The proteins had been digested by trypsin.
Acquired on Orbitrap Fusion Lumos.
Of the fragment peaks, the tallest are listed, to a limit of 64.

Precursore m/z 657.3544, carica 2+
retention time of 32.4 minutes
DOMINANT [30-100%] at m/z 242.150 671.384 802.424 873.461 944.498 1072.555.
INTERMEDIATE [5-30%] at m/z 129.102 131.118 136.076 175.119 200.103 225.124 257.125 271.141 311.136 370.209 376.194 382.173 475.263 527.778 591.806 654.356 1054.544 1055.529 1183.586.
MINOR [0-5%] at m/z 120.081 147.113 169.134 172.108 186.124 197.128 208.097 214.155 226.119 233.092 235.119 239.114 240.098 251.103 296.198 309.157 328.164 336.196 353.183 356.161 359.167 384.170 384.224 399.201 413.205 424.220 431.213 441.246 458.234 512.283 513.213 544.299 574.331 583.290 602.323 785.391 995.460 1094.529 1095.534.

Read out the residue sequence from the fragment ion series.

The precursor ion (m/z 657.3544, charge 2+) has a neutral mass of 1312.694 Da.

y ladder as read from the C-terminus, with water plus a proton (19.018) as the base:
y1 175.119: +156.101 = R
y3 376.194: +201.075 = a gap that fits N + S (order open)
y4 475.263: +99.069 = V
y5 574.331: +99.068 = V
y6 671.384: +97.053 = P
y7 802.424: +131.040 = M
y8 873.461: +71.037 = A
y9 944.498: +71.037 = A
y10 1072.555: +128.057 = Q
Going from the last y ion to the whole peptide (MH+): 241.15 = a gap that fits L/I + Q (order open)

Take a proton (1.007) as the start and read the b series from the N-terminus:
b2 242.150: +241.143 = a gap that fits L/I + Q (order open)
b3 370.209: +128.059 = Q
b4 441.246: +71.037 = A
b5 512.283: +71.037 = A

Reading, N- to C-terminus: <gap 241.143>QAAMPVV<gap 201.075>R (unresolved stretches are given as masses).

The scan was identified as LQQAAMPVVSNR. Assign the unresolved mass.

LQ weighs 241.143, for the gap of 241.143.
SN weighs 201.075, for the gap of 201.075.
Whole peptide: calculated 1312.692 Da, measured 1312.694.

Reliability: 0.99
Annotation:
- 671.384: y6
- 1072.555: y10
- 944.498: y9
- 873.461: y8
- 802.424: y7
- 242.150: b2
- 1055.529: y10-NH3
- 225.124: b2-NH3
- 370.209: b3
- 527.778: y10-H2O 2+
- 376.194: y3
- 271.141: internal QAA
- 175.119: y1
- 1183.586: y11-NH3
- 591.806: y11-H2O 2+
- 200.103: internal QA
- 654.356: y6-NH3
- 475.263: y4
- 1054.544: y10-H2O
- 257.125: internal QQ
- 336.196: y6 2+
- 197.128: internal PV
- 441.246: b4
- 574.331: y5
- 353.183: b3-NH3
- 328.164: internal QQA
- 512.283: b5
- 214.155: a2
- 296.198: internal PVV
- 172.108: internal QA-CO
- 169.134: internal PV-CO
- 399.201: internal QQAA
- 424.220: b4-NH3
- 359.167: y3-NH3
- 458.234: y4-NH3
- 785.391: y7-NH3